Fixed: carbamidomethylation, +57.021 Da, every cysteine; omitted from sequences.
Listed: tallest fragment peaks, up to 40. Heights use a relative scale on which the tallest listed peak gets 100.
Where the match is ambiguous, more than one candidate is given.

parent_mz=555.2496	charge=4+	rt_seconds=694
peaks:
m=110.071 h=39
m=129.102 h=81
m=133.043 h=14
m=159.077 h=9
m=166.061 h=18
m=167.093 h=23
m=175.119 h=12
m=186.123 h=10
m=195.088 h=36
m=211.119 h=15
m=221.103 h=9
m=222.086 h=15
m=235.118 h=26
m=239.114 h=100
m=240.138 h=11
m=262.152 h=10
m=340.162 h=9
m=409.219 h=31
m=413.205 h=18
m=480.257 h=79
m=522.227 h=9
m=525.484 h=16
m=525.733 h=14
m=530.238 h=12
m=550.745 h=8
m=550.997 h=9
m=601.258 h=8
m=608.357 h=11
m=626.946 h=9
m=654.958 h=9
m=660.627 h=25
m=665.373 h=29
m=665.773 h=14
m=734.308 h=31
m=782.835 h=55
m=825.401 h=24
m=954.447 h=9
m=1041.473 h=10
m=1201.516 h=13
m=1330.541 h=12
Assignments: 175.119 -> y1 +R, 262.152 -> y2 +S, 409.219 -> y3 +F, 480.257 -> y4 +A, 608.357 -> y5 +K, 665.373 -> y6 +G, 825.401 -> y7 +C, 413.205 -> y7++, 954.447 -> y8 +E, 1041.473 -> y9 +S, 1201.516 -> y10 +C, 601.258 -> y10++, 1330.541 -> y11 +E, 665.773 -> y11++, 734.308 -> y12++ +H, 782.835 -> y13++ +P, 522.227 -> y13+++, 626.946 -> y16+++ +GEK, 660.627 -> y17+++ +T, 239.114 -> b2 +TH, 340.162 -> b3 +T, 221.103 -> b2-H2O, 211.119 -> a2, 550.745 -> p-H2O++++, 550.997 -> p-NH3++++, 159.077 -> int TG, 186.123 -> int GK, 235.118 -> int PH, 110.071 -> imm H, 133.043 -> imm C(cam)
ID: THTGEKPHECSECGKAFSR
Posterior probability: 0.99
Modified residues: only the fixed ones
Calculated monoisotopic mass: 2216.9691 Da
Mass error: +0.1 ppm
Explained intensity: 74%
Backbone bonds with an ion: 15 of 18

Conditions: Sample details: run type: standard. Fragment ions were generated by HCD. These are synthetic peptides, not a digest.